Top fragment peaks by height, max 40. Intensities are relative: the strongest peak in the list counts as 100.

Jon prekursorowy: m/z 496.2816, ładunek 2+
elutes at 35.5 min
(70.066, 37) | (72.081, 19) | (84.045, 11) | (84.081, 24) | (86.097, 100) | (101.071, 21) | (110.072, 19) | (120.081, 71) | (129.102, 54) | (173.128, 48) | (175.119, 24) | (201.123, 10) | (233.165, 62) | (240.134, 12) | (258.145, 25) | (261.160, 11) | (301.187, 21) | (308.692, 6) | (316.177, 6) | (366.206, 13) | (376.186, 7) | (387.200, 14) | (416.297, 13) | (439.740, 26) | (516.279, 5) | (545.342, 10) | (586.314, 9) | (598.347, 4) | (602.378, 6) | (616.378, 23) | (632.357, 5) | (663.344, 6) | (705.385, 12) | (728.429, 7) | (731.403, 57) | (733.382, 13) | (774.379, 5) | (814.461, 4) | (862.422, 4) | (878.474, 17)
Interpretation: LFDAEKIR (0.99)
Chemical formula: C45H74N12O13
Precursor mass error: -1.2 ppm
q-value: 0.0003
Source protein: Transcription elongation factor SPT5 (Supt5h, O55201)
Location: 337-344
Taxon: Mus musculus
Residues the ladder does not order: K6-I7
Fragment annotation:
(70.066, 37) = ? | (72.081, 19) = ? | (84.045, 11) = imm(E-H2O) | (84.081, 24) = imm(K-NH3) | (86.097, 100) = imm(L/I) | (101.071, 21) = ? | (110.072, 19) = ? | (120.081, 71) = imm(F) | (129.102, 54) = ? | (173.128, 48) = ? | (175.119, 24) = y1 | (201.123, 10) = ? | (233.165, 62) = a2 | (240.134, 12) = int EK-H2O | (258.145, 25) = int EK | (261.160, 11) = b2 | (301.187, 21) = ? | (308.692, 6) = y5++ | (316.177, 6) = ? | (366.206, 13) = y6++ | (376.186, 7) = b3 | (387.200, 14) = ? | (416.297, 13) = y3 | (439.740, 26) = y7++ | (516.279, 5) = ? | (545.342, 10) = y4 | (586.314, 9) = ? | (598.347, 4) = ? | (602.378, 6) = ? | (616.378, 23) = y5 | (632.357, 5) = ? | (663.344, 6) = ? | (705.385, 12) = ? | (728.429, 7) = ? | (731.403, 57) = y6 | (733.382, 13) = ? | (774.379, 5) = ? | (814.461, 4) = ? | (862.422, 4) = ? | (878.474, 17) = y7

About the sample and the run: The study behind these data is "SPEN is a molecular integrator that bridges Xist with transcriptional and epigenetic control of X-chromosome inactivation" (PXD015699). The sample was prepared from Mus musculus. Sample details: material: nuclear extract; extract: GFP-trap immunoprecipitate. The digest was prepared with trypsin. MS instrument: Q Exactive HF-X | fragmentation: HCD.